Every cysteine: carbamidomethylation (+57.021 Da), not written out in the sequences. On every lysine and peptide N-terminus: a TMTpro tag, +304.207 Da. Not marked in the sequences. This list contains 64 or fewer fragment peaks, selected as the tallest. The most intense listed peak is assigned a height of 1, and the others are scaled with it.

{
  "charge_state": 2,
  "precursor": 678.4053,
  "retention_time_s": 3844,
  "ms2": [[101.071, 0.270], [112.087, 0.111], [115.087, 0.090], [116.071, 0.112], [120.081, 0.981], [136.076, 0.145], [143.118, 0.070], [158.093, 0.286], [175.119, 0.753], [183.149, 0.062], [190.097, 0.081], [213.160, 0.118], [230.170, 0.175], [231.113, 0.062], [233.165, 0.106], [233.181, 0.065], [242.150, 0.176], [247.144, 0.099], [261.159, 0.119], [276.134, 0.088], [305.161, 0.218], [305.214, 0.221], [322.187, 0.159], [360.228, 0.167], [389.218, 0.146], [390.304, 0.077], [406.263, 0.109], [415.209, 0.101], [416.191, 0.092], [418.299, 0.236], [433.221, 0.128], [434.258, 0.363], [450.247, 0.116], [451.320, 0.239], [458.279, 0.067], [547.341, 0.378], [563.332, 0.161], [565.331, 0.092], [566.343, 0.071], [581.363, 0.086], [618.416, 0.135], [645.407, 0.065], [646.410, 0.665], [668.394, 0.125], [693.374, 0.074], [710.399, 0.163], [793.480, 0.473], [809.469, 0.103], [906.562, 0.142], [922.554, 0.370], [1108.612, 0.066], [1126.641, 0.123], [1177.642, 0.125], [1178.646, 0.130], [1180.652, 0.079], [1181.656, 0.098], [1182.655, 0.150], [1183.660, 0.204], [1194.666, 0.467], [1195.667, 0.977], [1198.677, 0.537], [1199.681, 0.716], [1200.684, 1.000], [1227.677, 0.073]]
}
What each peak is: 175.12 is y1 +R; 322.19 is y2 +F; 450.25 is y3 +Q; 563.33 is y4 +L; 710.40 is y5 +F; 809.47 is y6 +V; 922.55 is y7 +L; 434.26 is b1 +E; 547.34 is b2 +L; 646.41 is b3 +V; 793.48 is b4 +F; 906.56 is b5 +L; 158.09 is y1-NH3; 305.16 is y2-NH3; 433.22 is y3-NH3; 693.37 is y5-NH3; 406.26 is a1; 618.42 is a3; 213.16 is LV internal; 233.17 is FL-CO internal; 242.15 is LQ internal; 247.14 is VF internal; 261.16 is FL internal; 276.13 is QF internal; 360.23 is LVF internal; 389.22 is FLQ internal; 101.07 is Q immonium; 112.09 is R-NH3 immonium; 120.08 is F immonium; 305.21 is intact tag
Proposed peptides: {"ELVFLQFR": "99%"}
PTMs: only the fixed ones; Precursor error: +2.0 ppm; Explained intensity: 52%; Bond coverage: 7 of 7; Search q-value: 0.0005; Taxon: Homo sapiens; Precursor neutral mass: 1354.796 Da; Order not fixed by the main ion series: none

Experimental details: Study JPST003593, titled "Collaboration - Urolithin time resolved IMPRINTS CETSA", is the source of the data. The sample was prepared from Homo sapiens. Experimental condition: strain: HEK293; material: cells; fraction: 18. Enzymatic digestion was performed using trypsin. The instrument was Q Exactive, and the fragmentation method was HCD.